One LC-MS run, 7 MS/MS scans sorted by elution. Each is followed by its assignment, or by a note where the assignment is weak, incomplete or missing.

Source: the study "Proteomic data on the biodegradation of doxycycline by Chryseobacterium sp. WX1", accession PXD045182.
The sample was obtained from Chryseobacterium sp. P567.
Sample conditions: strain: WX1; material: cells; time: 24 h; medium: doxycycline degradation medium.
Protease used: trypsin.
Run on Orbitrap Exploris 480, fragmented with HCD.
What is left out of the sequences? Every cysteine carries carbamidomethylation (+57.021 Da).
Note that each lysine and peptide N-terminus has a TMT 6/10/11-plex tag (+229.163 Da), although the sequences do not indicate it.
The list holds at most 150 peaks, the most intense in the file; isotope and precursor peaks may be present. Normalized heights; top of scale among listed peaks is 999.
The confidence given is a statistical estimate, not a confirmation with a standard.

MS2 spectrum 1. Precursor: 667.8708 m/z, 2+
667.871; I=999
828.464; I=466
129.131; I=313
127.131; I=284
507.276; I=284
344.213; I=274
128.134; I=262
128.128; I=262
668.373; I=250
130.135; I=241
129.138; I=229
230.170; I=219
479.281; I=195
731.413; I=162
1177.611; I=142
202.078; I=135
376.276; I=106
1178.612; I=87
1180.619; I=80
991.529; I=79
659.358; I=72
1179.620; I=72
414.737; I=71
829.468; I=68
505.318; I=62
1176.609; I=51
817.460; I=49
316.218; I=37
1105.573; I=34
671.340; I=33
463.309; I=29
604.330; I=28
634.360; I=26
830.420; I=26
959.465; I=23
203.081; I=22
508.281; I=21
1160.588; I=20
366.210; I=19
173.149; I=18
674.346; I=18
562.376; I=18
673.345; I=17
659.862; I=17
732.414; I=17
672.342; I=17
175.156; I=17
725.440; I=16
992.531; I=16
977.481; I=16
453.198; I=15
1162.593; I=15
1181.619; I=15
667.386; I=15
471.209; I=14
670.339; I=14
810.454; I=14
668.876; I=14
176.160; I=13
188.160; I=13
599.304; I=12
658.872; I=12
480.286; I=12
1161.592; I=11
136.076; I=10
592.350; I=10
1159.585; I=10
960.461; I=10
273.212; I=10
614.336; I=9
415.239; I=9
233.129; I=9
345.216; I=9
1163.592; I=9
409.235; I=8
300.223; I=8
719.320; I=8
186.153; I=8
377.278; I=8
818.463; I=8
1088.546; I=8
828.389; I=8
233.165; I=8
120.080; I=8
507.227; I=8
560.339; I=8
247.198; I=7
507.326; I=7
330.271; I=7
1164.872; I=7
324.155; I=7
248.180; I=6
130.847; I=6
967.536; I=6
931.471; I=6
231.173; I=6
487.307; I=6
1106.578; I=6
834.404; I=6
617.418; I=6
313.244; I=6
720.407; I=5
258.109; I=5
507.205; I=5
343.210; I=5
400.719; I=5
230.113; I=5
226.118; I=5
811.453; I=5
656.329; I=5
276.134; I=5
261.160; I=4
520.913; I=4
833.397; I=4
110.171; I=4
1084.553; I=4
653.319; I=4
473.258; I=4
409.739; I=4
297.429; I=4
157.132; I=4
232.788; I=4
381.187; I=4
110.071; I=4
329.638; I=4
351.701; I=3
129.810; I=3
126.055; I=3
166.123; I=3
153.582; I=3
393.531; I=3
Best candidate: NYPPEEK 90%
Mods: only the fixed ones | Elemental formula: C55[13C]8H97N11[15N]2O18 | Mass error: -1.0 ppm | Neutral mass: 1333.727 Da | Residues the ladder does not order: none
Ion assignments: y1+ (376.276), y2+ (505.318), y3+ (634.360), y4+ (731.413), y4++ (366.210), y5+ (828.464), y5++ (414.737), y6+ (991.529), b1+ (344.213), b2+ (507.276), b3+ (604.330), b5+ (830.420), b6+ (959.465), y2-H2O+ (487.307), y5-H2O+ (810.454), a1+ (316.218), a2+ (479.281), a6+ (931.471), precursor-H2O++ (658.872), precursor-NH3++ (659.358), precursor++ (667.871), internal PPE (324.155), internal PPEE (453.198), immonium Y (136.076), whole tag (230.170), reporter ion (127.131), reporter ion (128.128), reporter ion (128.134), reporter ion (129.131), reporter ion (129.138), reporter ion (130.135), whole tag 13C (231.173), b1+ 13C (345.216), y1+ 13C (377.278), y5++ 13C (415.239), a2+ 13C (480.286), b2+ 13C (508.281), precursor-NH3++ 13C (659.862), precursor++ 13C (668.373), precursor++ 13C2 (668.876), y4+ 13C (732.414), y5-H2O+ 13C (811.453), y5+ 13C (829.468), b6+ 13C (960.461), y6+ 13C (992.531)

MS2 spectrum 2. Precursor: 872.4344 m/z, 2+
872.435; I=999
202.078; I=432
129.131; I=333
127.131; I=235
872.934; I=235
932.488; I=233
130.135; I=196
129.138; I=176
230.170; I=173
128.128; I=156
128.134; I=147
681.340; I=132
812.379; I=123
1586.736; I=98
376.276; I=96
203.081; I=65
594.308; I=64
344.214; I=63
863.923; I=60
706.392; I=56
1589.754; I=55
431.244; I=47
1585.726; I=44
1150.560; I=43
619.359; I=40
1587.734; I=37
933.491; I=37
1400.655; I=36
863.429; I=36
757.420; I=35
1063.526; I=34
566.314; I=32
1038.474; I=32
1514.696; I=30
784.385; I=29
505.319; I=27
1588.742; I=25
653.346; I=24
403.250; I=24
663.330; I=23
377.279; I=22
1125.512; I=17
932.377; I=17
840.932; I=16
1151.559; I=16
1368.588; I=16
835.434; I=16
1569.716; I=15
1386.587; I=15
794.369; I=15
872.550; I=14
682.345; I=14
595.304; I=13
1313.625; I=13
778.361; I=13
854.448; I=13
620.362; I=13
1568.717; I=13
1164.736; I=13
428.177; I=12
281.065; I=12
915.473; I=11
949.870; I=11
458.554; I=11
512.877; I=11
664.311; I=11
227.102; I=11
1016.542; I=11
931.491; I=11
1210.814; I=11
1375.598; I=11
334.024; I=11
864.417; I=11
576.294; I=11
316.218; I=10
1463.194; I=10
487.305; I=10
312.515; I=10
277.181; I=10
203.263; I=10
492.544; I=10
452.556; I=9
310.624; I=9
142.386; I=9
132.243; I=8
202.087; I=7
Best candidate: NSYSMPESNEK 99%
Mods: only the fixed ones | Elemental formula: C68[13C]8H120N16[15N]2O26S | Mass error: -0.5 ppm | Neutral mass: 1742.854 Da | Residues the ladder does not order: none
Ion assignments: y1+ (376.276), y2+ (505.319), y3+ (619.359), y4+ (706.392), y5+ (835.434), y6+ (932.488), y7+ (1063.526), y8+ (1150.560), y9+ (1313.625), y10+ (1400.655), b1+ (344.214), b2+ (431.244), b3+ (594.308), b4+ (681.340), b5+ (812.379), b7+ (1038.474), b8+ (1125.512), b10+ (1368.588), y2-H2O+ (487.305), b3-H2O+ (576.294), b4-H2O+ (663.330), b4-NH3+ (664.311), b5-H2O+ (794.369), a1+ (316.218), a2+ (403.250), a3+ (566.314), a4+ (653.346), a5+ (784.385), precursor-H2O++ (863.429), precursor-NH3++ (863.923), precursor++ (872.435), internal PE (227.102), internal PESN (428.177), whole tag (230.170), reporter ion (127.131), reporter ion (128.128), reporter ion (128.134), reporter ion (129.131), reporter ion (129.138), reporter ion (130.135), y1+ 13C (377.279), y3+ 13C (620.362), b4+ 13C (682.345), precursor-NH3++ 13C (864.417), precursor++ 13C (872.934), y6+ 13C (933.491), y8+ 13C (1151.559)

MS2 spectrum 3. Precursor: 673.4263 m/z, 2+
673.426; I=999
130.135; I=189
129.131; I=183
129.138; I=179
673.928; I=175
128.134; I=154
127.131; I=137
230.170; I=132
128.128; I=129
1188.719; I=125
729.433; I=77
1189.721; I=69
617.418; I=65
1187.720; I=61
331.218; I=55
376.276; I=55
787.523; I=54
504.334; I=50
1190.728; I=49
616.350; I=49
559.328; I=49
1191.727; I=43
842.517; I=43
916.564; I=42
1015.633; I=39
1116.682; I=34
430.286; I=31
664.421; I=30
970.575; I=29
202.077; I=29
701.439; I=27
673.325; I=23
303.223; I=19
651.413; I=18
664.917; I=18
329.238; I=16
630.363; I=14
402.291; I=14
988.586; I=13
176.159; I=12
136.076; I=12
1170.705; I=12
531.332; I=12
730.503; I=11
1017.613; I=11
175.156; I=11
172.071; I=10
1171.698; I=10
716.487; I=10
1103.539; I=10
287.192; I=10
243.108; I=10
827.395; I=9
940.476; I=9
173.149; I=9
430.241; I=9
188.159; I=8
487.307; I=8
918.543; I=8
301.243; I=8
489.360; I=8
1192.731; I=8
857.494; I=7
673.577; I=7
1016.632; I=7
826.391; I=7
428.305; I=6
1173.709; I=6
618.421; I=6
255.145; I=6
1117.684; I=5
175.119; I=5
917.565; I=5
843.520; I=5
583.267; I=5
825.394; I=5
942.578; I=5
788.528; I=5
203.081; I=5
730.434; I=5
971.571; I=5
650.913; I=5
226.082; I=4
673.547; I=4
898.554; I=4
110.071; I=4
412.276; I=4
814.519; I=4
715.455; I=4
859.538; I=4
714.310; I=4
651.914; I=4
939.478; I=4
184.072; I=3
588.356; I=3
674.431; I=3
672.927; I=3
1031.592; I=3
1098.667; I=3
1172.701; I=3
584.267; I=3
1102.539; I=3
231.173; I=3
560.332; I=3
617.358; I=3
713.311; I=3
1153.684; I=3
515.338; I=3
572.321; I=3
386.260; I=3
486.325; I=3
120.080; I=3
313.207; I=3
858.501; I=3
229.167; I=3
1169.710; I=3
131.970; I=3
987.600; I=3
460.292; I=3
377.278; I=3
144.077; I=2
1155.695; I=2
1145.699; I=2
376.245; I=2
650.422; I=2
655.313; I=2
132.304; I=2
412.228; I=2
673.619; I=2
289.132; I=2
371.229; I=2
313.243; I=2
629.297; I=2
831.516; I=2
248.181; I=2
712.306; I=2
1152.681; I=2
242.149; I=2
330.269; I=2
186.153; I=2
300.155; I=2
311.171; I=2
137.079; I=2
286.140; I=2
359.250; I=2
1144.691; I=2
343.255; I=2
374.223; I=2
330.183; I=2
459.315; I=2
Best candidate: VVSDVQLK 90%
Mods: only the fixed ones | Elemental formula: C55[13C]8H110N12[15N]2O17 | Mass error: -0.1 ppm | Neutral mass: 1344.838 Da | Residues the ladder does not order: none
Ion assignments: y1+ (376.276), y2+ (489.360), y3+ (617.418), y4+ (716.487), y5+ (831.516), y6+ (918.543), y7+ (1017.613), b1+ (329.238), b2+ (428.305), b3+ (515.338), b4+ (630.363), b5+ (729.433), b6+ (857.494), b7+ (970.575), y1-NH3+ (359.250), a1+ (301.243), a5+ (701.439), a7+ (942.578), precursor-H2O++ (664.421), precursor++ (673.426), whole tag (230.170), reporter ion (127.131), reporter ion (128.128), reporter ion (128.134), reporter ion (129.131), reporter ion (129.138), reporter ion (130.135), whole tag 13C (231.173), y1+ 13C (377.278), y3+ 13C (618.421), precursor-H2O++ 13C (664.917), b5+ 13C (730.434), b6+ 13C (858.501), b7+ 13C (971.571)

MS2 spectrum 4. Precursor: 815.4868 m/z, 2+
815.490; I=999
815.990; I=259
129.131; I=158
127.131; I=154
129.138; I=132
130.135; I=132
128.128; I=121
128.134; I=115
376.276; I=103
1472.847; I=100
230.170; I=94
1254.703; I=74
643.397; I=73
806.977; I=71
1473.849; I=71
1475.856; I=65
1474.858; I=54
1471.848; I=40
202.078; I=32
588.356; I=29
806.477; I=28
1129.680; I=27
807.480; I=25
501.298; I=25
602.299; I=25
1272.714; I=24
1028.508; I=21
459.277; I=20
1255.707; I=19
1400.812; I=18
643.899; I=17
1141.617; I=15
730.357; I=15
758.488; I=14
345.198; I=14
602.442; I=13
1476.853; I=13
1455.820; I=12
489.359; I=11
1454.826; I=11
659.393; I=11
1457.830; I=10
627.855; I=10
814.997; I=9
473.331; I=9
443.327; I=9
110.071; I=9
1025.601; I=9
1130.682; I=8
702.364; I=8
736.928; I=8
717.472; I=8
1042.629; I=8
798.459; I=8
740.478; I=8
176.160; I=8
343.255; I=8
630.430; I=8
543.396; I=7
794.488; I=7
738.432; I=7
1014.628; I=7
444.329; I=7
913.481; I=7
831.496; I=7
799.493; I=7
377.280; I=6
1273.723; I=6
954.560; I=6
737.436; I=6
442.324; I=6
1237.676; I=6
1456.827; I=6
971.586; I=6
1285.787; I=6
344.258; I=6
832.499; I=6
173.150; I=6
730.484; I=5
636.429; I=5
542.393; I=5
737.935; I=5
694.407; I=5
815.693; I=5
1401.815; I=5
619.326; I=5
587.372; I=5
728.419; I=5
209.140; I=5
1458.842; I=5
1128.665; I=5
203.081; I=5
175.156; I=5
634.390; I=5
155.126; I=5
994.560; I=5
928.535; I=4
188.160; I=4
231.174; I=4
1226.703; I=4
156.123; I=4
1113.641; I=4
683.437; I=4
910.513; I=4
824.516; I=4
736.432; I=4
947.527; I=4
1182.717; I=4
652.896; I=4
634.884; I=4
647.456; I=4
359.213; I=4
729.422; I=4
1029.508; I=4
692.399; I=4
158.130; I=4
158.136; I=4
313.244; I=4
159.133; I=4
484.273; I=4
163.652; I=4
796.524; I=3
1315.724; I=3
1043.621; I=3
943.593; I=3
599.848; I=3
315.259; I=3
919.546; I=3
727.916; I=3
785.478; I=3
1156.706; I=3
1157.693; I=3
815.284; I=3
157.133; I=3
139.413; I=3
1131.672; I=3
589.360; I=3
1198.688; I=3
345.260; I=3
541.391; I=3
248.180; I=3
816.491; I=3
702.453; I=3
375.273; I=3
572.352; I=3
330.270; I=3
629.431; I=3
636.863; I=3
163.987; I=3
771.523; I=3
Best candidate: DRPIIFAPDK 65%
Neutral mass: 1628.959 Da
Ion assignments: y1+ (376.276), y3+ (588.356), y4+ (659.393), y6+ (919.546), y8+ (1129.680), y9+ (1285.787), y9++ (643.397), b1+ (345.198), b2+ (501.298), b5+ (824.516), b6+ (971.586), b7+ (1042.629), b9+ (1254.703), b9++ (627.855), y7-H2O+ (1014.628), y9-H2O++ (634.390), b2-NH3+ (484.273), b4-NH3+ (694.407), b6-NH3+ (954.560), b7-NH3+ (1025.601), b9-NH3+ (1237.676), a5+ (796.524), a6+ (943.593), a9+ (1226.703), precursor-NH3++ (806.977), precursor++ (815.490), whole tag (230.170), reporter ion (127.131), reporter ion (128.128), reporter ion (128.134), reporter ion (129.131), reporter ion (129.138), reporter ion (130.135), whole tag 13C (231.174), y1+ 13C (377.280), y3+ 13C (589.360), y9++ 13C (643.899), precursor-NH3++ 13C (807.480), precursor++ 13C (815.990), precursor++ 13C2 (816.491), y8+ 13C (1130.682), b9+ 13C (1255.707)

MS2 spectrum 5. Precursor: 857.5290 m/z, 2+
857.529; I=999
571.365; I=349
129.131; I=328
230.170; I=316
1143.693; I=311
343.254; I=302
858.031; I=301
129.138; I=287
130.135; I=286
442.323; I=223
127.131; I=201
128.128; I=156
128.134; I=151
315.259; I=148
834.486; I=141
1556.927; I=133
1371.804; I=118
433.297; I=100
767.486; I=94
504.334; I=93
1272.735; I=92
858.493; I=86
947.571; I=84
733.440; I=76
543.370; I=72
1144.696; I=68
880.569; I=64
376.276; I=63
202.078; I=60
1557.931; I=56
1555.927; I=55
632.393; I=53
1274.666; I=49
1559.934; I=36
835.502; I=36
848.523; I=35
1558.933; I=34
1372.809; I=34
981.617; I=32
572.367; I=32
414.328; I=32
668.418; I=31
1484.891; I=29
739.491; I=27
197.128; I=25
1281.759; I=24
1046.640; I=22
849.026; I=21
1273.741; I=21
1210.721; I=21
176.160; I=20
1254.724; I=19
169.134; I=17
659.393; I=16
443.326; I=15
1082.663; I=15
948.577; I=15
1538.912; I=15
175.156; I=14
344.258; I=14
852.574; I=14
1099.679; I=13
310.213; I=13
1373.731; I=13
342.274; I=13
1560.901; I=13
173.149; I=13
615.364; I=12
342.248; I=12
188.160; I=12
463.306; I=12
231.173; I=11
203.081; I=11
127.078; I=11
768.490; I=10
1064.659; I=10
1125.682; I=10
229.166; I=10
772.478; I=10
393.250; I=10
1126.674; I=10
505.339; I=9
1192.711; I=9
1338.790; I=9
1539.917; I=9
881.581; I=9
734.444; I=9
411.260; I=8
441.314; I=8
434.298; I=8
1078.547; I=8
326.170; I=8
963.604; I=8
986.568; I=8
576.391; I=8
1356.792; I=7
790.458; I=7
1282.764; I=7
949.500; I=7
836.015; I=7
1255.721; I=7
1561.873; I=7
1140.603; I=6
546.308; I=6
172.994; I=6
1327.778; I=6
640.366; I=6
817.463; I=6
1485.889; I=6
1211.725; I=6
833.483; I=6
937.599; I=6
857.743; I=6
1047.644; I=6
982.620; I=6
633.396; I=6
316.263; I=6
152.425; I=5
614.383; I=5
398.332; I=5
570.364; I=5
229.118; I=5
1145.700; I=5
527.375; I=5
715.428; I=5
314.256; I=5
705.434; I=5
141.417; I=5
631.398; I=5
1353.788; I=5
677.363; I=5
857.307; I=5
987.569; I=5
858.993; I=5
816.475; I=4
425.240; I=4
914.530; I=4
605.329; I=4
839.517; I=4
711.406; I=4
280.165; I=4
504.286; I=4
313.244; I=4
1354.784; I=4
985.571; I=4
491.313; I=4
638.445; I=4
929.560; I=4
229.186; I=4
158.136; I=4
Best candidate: IVEPVITTQAGK 99%
Mods: only the fixed ones | Elemental formula: C72[13C]8H138N16[15N]2O22 | Mass error: -0.4 ppm | Source protein: LPS-assembly protein LptD (EU348_12510, A0A411DNL7) | Location: 113-124 | Neutral mass: 1713.043 Da | Residues the ladder does not order: none
Ion assignments: y1+ (376.276), y2+ (433.297), y3+ (504.334), y4+ (632.393), y5+ (733.440), y6+ (834.486), y7+ (947.571), y8+ (1046.640), y9+ (1143.693), y10+ (1272.735), y11+ (1371.804), b1+ (343.254), b2+ (442.323), b3+ (571.365), b4+ (668.418), b5+ (767.486), b6+ (880.569), b7+ (981.617), b8+ (1082.663), b9+ (1210.721), b10+ (1281.759), b11+ (1338.790), y4-H2O+ (614.383), y4-NH3+ (615.364), y5-H2O+ (715.428), y6-H2O+ (816.475), y6-NH3+ (817.463), y7-H2O+ (929.560), y9-H2O+ (1125.682), y10-H2O+ (1254.724), y11-H2O+ (1353.788), b7-H2O+ (963.604), b8-H2O+ (1064.659), b9-H2O+ (1192.711), a1+ (315.259), a2+ (414.328), a3+ (543.370), a5+ (739.491), a6+ (852.574), precursor-H2O++ (848.523), precursor++ (857.529), internal PV-CO (169.134), internal PV (197.128), internal VE (229.118), internal PVI (310.213), internal VEP (326.170), internal PVIT (411.260), internal VEPV (425.240), internal PVITTQ (640.366), whole tag (230.170), reporter ion (127.131), reporter ion (128.128), reporter ion (128.134), reporter ion (129.131), reporter ion (129.138), reporter ion (130.135), whole tag 13C (231.173), a1+ 13C (316.263), b1+ 13C (344.258), y2+ 13C (434.298), b2+ 13C (443.326), y3+ 13C (505.339), b3+ 13C (572.367), y4+ 13C (633.396), y5+ 13C (734.444), b5+ 13C (768.490), precursor-H2O++ 13C (849.026), precursor++ 13C (858.031), y7+ 13C (948.577), b7+ 13C (982.620), y8+ 13C (1047.644), y9+ 13C (1144.696), y9+ 13C2 (1145.700), b9+ 13C (1211.725), y10-H2O+ 13C (1255.721), y10+ 13C (1273.741), b10+ 13C (1282.764), y11-H2O+ 13C (1354.784), y11+ 13C (1372.809)

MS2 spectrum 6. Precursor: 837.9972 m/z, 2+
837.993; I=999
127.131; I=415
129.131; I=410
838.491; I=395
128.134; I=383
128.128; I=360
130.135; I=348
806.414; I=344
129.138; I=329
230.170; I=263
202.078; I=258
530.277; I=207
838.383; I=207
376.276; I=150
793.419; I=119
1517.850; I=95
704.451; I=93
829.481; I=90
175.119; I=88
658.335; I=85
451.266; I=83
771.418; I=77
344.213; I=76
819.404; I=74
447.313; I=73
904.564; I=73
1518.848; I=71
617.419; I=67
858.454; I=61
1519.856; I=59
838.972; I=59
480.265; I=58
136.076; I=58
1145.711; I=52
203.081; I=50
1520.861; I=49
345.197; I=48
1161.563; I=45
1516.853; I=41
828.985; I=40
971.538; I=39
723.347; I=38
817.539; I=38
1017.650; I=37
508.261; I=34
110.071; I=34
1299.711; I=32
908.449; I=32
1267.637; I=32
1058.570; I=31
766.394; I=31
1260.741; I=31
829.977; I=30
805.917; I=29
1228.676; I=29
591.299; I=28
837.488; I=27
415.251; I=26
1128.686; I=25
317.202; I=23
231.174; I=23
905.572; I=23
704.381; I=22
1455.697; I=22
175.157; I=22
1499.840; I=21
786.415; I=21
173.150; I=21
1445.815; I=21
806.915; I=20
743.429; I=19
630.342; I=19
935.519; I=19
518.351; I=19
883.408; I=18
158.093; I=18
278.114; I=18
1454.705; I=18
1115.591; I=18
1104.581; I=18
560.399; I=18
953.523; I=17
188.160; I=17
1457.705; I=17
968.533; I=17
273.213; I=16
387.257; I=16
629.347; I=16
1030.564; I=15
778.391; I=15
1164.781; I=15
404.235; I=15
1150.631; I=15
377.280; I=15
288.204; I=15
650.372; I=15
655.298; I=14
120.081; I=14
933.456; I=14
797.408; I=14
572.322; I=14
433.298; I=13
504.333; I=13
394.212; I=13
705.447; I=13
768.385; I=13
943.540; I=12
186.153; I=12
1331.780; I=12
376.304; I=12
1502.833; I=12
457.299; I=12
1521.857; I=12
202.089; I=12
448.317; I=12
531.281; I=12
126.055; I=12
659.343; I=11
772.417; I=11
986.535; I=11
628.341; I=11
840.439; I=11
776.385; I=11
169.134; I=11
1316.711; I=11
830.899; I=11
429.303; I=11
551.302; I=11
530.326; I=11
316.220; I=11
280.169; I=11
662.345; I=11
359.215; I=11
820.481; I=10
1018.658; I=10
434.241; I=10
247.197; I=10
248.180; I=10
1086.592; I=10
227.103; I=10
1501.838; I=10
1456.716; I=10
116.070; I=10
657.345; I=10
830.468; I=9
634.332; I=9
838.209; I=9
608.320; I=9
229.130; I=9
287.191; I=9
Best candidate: NADQLSLSGLAK 90%
Mods: only the fixed ones | Elemental formula: C67[13C]8H129N17[15N]2O23 | Mass error: +4.8 ppm | Neutral mass: 1673.980 Da | Residues the ladder does not order: none
Ion assignments: y1+ (376.276), y2+ (447.313), y3+ (560.399), y4+ (617.419), y5+ (704.451), y6+ (817.539), y7+ (904.564), y8+ (1017.650), y9+ (1145.711), y10+ (1260.741), y11+ (1331.780), b1+ (344.213), b2+ (415.251), b3+ (530.277), b4+ (658.335), b5+ (771.418), b6+ (858.454), b7+ (971.538), b8+ (1058.570), b9+ (1115.591), b10+ (1228.676), b11+ (1299.711), y2-H2O+ (429.303), y9-NH3+ (1128.686), b6-H2O+ (840.439), b7-H2O+ (953.523), a1+ (316.220), a2+ (387.257), a4+ (630.342), a5+ (743.429), a7+ (943.540), precursor-H2O++ (828.985), precursor-NH3++ (829.481), precursor++ (837.993), whole tag (230.170), reporter ion (127.131), reporter ion (128.128), reporter ion (128.134), reporter ion (129.131), reporter ion (129.138), reporter ion (130.135), whole tag 13C (231.174), y1+ 13C (377.280), y2+ 13C (448.317), b3+ 13C (531.281), b4+ 13C (659.343), b5+ 13C (772.417), precursor-NH3++ 13C (829.977), precursor++ 13C (838.491), y7+ 13C (905.572), y8+ 13C (1018.658)

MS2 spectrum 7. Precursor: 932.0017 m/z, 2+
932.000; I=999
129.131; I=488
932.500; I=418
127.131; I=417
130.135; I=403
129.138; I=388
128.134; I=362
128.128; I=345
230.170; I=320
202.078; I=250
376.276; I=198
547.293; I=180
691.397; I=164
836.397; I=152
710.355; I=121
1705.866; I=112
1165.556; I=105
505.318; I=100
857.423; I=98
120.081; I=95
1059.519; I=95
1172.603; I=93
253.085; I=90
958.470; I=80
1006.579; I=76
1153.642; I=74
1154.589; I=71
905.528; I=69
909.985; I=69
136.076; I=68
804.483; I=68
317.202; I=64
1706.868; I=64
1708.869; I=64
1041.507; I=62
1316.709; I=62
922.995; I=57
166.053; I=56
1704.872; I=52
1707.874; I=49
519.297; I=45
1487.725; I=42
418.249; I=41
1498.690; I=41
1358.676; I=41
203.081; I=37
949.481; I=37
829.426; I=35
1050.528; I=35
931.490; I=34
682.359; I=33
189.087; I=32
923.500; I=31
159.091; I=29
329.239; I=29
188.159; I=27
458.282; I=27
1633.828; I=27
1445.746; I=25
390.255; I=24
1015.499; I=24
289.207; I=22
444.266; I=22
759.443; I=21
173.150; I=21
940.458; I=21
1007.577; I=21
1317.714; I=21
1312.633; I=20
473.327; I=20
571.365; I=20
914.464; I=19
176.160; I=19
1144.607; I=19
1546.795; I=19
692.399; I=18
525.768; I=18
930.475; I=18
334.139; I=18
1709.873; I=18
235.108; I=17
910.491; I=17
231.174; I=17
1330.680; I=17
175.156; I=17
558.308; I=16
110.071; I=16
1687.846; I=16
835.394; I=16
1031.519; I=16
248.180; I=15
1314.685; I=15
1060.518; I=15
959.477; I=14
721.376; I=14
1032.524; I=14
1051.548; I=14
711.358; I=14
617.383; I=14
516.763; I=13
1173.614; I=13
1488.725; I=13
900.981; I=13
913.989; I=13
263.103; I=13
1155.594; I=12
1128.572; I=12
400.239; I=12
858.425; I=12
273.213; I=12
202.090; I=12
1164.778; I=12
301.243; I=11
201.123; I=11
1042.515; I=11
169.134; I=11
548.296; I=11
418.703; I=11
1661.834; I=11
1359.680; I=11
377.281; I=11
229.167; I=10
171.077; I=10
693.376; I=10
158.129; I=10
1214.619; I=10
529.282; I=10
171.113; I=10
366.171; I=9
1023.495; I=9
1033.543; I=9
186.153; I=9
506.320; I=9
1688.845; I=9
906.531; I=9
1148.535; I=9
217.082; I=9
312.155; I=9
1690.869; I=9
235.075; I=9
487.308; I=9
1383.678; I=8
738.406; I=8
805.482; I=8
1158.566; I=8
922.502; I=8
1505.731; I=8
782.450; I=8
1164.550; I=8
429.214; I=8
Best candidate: STEYFTTLWEK 99%
Mods: only the fixed ones | Elemental formula: C82[13C]8H133N15[15N]2O25 | Mass error: +1.1 ppm | Source protein: Uracil-DNA glycosylase (ung, A0A411DIX4) | Location: 12-22 | Neutral mass: 1861.989 Da | Residues the ladder does not order: none
Ion assignments: y1+ (376.276), y2+ (505.318), y3+ (691.397), y4+ (804.483), y5+ (905.528), y6+ (1006.579), y7+ (1153.642), y8+ (1316.709), y9+ (1445.746), y10+ (1546.795), b1+ (317.202), b2+ (418.249), b3+ (547.293), b4+ (710.355), b5+ (857.423), b6+ (958.470), b7+ (1059.519), b8+ (1172.603), b9+ (1358.676), b10+ (1487.725), y2-H2O+ (487.308), y5-H2O++ (444.266), b2-H2O+ (400.239), b3-H2O+ (529.282), b6-H2O+ (940.458), b7-H2O+ (1041.507), b8-H2O+ (1154.589), a1+ (289.207), a2+ (390.255), a3+ (519.297), a4+ (682.359), a5+ (829.426), a6+ (930.475), a7+ (1031.519), a8+ (1144.607), a9+ (1330.680), precursor-H2O++ (922.995), precursor++ (932.000), internal LWE (429.214), immonium F (120.081), immonium Y (136.076), immonium W (159.091), whole tag (230.170), reporter ion (127.131), reporter ion (128.128), reporter ion (128.134), reporter ion (129.131), reporter ion (129.138), reporter ion (130.135), whole tag 13C (231.174), y1+ 13C (377.281), y2+ 13C (506.320), b3+ 13C (548.296), y3+ 13C (692.399), b4+ 13C (711.358), y4+ 13C (805.482), b5+ 13C (858.425), y5+ 13C (906.531), precursor-H2O++ 13C (923.500), precursor++ 13C (932.500), b6+ 13C (959.477), y6+ 13C (1007.577), a7+ 13C (1032.524), b7-H2O+ 13C (1042.515), b7+ 13C (1060.518), b8-H2O+ 13C (1155.594), b8+ 13C (1173.614), y8+ 13C (1317.714), b9+ 13C (1359.680), b10+ 13C (1488.725)